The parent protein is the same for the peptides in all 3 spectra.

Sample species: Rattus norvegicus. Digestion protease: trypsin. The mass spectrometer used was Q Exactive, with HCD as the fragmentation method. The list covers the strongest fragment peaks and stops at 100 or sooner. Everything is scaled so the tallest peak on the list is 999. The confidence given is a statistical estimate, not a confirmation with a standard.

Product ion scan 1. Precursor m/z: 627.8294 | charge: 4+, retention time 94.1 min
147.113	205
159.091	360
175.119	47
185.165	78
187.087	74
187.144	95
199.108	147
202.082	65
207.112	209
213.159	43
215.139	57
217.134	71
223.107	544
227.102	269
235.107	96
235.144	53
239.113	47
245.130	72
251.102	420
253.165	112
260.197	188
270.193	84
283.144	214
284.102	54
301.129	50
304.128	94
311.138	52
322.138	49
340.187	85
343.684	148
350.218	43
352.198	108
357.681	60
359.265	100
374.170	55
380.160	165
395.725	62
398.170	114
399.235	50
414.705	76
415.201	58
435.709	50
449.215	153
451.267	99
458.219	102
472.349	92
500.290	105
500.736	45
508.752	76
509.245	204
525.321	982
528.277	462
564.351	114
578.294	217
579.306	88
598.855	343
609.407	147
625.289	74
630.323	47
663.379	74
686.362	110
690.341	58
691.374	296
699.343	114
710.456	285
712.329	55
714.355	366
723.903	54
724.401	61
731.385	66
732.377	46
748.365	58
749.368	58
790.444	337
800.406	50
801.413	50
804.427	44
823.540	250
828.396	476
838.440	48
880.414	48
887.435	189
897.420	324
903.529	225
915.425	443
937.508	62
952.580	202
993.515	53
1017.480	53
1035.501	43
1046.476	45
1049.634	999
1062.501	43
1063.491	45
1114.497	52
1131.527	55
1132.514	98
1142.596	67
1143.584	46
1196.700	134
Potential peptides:
#1 LREEWNSFSYFPEITHIVIK (99%)
Fragment annotation:
147.113 → y1
159.091 → immonium W
185.165 → internal IV-CO
187.144 → internal IT-CO
199.108 → internal PE-CO
202.082 → internal NS
207.112 → internal SF-CO
213.159 → internal IV
215.139 → internal IT
217.134 → internal FP-CO
223.107 → internal SY-CO
227.102 → internal PE
235.107 → internal SF
239.113 → internal TH
245.130 → internal FP
251.102 → internal SY
253.165 → b2-NH3
260.197 → y2
270.193 → b2
283.144 → internal YF-CO
301.129 → internal WN
304.128 → internal SFS-H2O
311.138 → internal YF
322.138 → internal SFS
340.187 → internal PEI
350.218 → internal HIV
352.198 → internal ITH
357.681 → b5²⁺
359.265 → y3
374.170 → internal FPE
380.160 → internal FSY-H2O
398.170 → internal FSY
399.235 → b3
414.705 → b6²⁺
449.215 → b7-H2O²⁺
451.267 → internal THIV
458.219 → b7²⁺
472.349 → y4
525.321 → y9²⁺
528.277 → b4
578.294 → internal PEITH
598.855 → y10²⁺
609.407 → y5
686.362 → a5
691.374 → internal PEITHI
710.456 → y6
714.355 → b5
723.903 → y12²⁺
724.401 → y12²⁺ isotope
800.406 → a6
801.413 → a6 isotope
823.540 → y7
828.396 → b6
887.435 → a7
897.420 → b7-H2O
915.425 → b7
952.580 → y8
1049.634 → y9
1062.501 → b8
1131.527 → b9-H2O
1132.514 → b9-NH3
1196.700 → y10

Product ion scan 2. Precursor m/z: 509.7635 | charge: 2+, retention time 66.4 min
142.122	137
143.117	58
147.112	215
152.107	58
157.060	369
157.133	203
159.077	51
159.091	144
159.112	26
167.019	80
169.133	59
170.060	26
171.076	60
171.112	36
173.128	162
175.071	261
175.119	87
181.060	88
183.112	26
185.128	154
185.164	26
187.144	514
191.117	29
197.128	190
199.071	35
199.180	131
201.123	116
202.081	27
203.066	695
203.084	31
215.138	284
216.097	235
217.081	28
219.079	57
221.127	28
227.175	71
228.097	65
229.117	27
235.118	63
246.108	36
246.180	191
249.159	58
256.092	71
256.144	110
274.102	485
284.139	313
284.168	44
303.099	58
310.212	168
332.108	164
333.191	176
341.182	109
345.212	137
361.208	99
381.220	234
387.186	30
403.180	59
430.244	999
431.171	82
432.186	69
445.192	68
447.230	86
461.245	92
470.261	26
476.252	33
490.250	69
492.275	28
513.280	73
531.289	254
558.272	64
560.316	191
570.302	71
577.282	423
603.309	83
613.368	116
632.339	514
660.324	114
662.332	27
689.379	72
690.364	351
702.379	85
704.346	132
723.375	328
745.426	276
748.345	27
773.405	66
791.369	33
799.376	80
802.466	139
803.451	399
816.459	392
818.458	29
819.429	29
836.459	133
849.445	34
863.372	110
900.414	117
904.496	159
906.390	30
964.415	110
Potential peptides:
#1 SDALTTPWK (99%)
Fragment annotation:
147.112 → y1
159.091 → immonium W
175.071 → a2
203.066 → b2
246.108 → a3
256.092 → b3-H2O
274.102 → b3
333.191 → y2
387.186 → b4
430.244 → y3
513.280 → y4-H2O
531.289 → y4
632.339 → y5
745.426 → y6
816.459 → y7

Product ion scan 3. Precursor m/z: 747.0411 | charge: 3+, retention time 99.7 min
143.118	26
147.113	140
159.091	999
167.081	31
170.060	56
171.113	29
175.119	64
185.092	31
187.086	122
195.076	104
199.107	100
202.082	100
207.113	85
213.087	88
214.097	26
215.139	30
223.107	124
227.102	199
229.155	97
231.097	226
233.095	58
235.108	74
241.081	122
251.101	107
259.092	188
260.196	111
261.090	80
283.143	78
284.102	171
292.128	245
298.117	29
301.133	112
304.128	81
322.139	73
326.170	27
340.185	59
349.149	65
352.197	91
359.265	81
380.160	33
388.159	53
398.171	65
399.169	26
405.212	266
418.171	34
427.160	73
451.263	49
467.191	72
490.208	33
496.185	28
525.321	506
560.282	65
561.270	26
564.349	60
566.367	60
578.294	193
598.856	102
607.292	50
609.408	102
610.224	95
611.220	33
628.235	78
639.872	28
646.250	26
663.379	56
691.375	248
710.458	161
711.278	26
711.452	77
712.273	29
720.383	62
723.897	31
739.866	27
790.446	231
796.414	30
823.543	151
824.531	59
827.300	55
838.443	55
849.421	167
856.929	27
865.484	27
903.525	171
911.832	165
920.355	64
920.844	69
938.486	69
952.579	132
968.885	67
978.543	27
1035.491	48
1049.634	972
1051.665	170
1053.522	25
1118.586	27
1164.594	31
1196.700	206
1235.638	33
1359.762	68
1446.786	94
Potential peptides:
#1 EEWNSFSYFPEITHIVIK (99%)
Fragment annotation:
147.113 → y1
159.091 → immonium W
199.107 → internal PE-CO
202.082 → internal NS
207.113 → internal SF-CO
215.139 → internal IT
223.107 → internal SY-CO
227.102 → internal PE
231.097 → a2
235.108 → internal SF
241.081 → b2-H2O
251.101 → internal SY
259.092 → b2
260.196 → y2
304.128 → internal SFS-H2O
322.139 → internal SFS
340.185 → internal PEI
349.149 → internal NSF
352.197 → internal ITH
359.265 → y3
380.160 → internal FSY-H2O
388.159 → internal WNS
398.171 → internal FSY
427.160 → b3-H2O
451.263 → internal THIV
525.321 → y9²⁺
578.294 → internal PEITH
598.856 → y10²⁺
609.408 → y5
628.235 → b5-H2O
646.250 → b5
691.375 → internal PEITHI
710.458 → y6
723.897 → y12²⁺
823.543 → y7
952.579 → y8
1049.634 → y9
1196.700 → y10
1359.762 → y11
1446.786 → y12

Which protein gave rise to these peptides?
Tyrosine-protein kinase (Jak1, A6JRN2).

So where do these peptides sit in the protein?
LREEWNSFSYFPEITHIVIK (359-378), EEWNSFSYFPEITHIVIK (361-378), SDALTTPWK (682-690).

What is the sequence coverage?
Residues covered: 29; residues in the protein: 1153; coverage: 3%.